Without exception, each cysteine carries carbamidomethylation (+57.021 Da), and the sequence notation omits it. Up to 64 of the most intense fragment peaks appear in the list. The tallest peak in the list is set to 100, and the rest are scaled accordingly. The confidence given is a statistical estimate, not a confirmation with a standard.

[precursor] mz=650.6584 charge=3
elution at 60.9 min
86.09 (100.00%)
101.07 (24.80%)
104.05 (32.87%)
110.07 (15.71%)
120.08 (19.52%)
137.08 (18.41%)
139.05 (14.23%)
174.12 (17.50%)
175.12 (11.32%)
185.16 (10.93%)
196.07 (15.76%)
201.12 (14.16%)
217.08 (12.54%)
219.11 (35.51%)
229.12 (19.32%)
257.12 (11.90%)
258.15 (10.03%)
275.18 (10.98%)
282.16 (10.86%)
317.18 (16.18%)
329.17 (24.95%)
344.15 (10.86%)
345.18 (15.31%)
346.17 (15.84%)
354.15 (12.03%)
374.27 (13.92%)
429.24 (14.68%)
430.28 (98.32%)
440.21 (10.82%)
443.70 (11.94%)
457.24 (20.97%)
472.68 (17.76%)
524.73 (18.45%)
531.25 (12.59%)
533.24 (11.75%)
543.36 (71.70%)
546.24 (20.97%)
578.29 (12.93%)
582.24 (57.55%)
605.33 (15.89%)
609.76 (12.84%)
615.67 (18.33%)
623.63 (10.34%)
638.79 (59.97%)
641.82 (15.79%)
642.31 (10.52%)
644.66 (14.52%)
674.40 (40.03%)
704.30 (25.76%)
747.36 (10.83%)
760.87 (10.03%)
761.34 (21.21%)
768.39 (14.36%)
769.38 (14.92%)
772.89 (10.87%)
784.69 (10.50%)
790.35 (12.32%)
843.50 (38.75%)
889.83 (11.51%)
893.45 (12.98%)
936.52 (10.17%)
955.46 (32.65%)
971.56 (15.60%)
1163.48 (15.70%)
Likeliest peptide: FAHRDEEYDLMLGVVR
Chance of being right: 90%
Chemical formula: C86H132N24O26S | Calculated mass: 1948.9465 Da | Share of listed intensity explained: 45% | Source protein: Gamma carbonic anhydrase 1 (L484_026755, W9SCY1) | Residues: 235-250 | Residues the ladder does not order: F1-A2, H3-Y8, G13-R16
Annotation: {"Imm-L/I": 86.09, "Imm-M": 104.05, "Imm-H": 110.07, "Imm-F": 120.08, "b2": 219.11, "y4": 430.28, "b8++": 524.73, "y5": 543.36, "b9++": 582.24, "b10++": 638.79, "parent-H2O+++": 644.66, "y6": 674.40, "b11++": 704.30, "y15-NH3++": 893.45, "b9": 1163.48}

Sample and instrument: The origin of the sample is Morus alba. Recorded for this sample: material: suspension culture cells; extract: total protein, phenol extraction, tryptic digest. Protease used: trypsin. Acquisition details: instrument 6550 iFunnel Q-TOF LC/MS, fragmentation CID.